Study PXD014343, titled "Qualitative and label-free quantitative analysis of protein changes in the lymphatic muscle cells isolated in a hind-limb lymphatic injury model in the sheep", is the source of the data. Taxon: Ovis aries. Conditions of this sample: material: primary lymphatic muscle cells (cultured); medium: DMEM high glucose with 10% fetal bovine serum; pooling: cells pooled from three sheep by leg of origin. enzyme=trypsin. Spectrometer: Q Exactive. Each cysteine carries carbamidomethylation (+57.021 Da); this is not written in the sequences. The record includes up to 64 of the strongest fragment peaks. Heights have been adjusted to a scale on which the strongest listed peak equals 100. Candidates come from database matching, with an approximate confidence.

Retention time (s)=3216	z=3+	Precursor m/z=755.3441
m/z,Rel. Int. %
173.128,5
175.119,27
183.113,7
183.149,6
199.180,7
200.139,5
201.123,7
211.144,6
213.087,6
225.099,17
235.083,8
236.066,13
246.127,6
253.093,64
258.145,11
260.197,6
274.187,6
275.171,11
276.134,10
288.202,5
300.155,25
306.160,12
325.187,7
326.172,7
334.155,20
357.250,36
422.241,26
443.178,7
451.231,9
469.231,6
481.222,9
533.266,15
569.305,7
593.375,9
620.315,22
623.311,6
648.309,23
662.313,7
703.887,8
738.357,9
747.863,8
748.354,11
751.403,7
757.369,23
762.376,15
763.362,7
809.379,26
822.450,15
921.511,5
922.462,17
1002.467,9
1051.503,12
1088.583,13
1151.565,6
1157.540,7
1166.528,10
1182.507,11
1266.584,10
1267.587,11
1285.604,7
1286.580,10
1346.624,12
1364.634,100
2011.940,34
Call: DHPDLQGHPTDEIFESVGDR
Match confidence: almost certain, 99%
Modified residues: none
Chemical formula: C96H142N28O36
Error: -1.6 ppm
Share of listed intensity explained: 45%
Bonds covered: 10 of 19
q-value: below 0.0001
Interpreted peaks:
| m/z | ion |
|---|---|
| 175.119 | y1 |
| 533.266 | y5 |
| 662.313 | y6 |
| 809.379 | y7 |
| 922.462 | y8 |
| 1051.503 | y9 |
| 1166.528 | y10 |
| 1267.587 | y11 |
| 1364.634 | y12 |
| 2011.940 | y18 |
| 253.093 | b2 |
| 1346.624 | y12-18 |
| 235.083 | b2-18 |
| 225.099 | a2 |
| 213.087 | internal PD |
| 326.172 | internal PDL |
| 443.178 | internal PTDE |
| 648.309 | internal PDLQGH |